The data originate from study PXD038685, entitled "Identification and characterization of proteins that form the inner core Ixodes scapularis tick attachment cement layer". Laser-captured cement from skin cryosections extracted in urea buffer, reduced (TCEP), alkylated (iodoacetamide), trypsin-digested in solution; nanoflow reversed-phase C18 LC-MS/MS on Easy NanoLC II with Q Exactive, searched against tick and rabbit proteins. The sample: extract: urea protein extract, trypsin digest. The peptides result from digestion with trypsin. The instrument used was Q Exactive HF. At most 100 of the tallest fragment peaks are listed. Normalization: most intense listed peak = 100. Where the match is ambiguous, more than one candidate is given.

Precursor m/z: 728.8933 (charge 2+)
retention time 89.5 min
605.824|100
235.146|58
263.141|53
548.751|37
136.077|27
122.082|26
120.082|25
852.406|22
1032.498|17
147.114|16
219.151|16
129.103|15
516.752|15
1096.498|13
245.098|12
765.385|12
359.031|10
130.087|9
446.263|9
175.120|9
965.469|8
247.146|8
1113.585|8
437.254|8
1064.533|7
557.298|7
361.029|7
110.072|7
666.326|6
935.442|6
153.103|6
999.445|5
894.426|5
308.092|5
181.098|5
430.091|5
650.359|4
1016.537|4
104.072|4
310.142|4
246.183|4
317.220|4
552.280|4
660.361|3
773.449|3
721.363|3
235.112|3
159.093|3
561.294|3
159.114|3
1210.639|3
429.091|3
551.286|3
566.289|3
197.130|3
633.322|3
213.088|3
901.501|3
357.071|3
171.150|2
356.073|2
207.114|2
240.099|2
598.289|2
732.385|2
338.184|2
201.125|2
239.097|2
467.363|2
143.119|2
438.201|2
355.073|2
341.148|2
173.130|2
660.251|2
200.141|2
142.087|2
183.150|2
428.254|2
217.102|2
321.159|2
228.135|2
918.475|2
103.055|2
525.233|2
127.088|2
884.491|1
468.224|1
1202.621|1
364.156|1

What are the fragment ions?
120.082 = imm. F | 129.103 = y1-H2O | 130.087 = y1-NH3 | 147.114 = y1 | 219.151 = a2 | 246.183 = y2 | 247.146 = b2 | 310.142 = int. PPD | 317.220 = y3 | 341.148 = int. PDQ | 428.254 = y4-H2O | 438.201 = int. PPDQ | 446.263 = y4 | 551.286 = int. PPDQL | 557.298 = y10++ | 561.294 = y5 | 605.824 = y11++ | 650.359 = int. PPDQLV | 660.361 = y6 | 666.326 = b6-H2O | 773.449 = y7 | 901.501 = y8 | 1016.537 = y9 | 1113.585 = y10 | 1210.639 = y11

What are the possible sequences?
VFPPDQLVDEAVK [secure]
Likely co-fragmented peptide: YVVPM(ox)WNDVYR [z=2] - 175.120 = y1 | 263.141 = b2 | 338.184 = y2 | 437.254 = y3 | 552.280 = y4 | 852.406 = y6 | 999.445 = y7 | 1096.498 = y8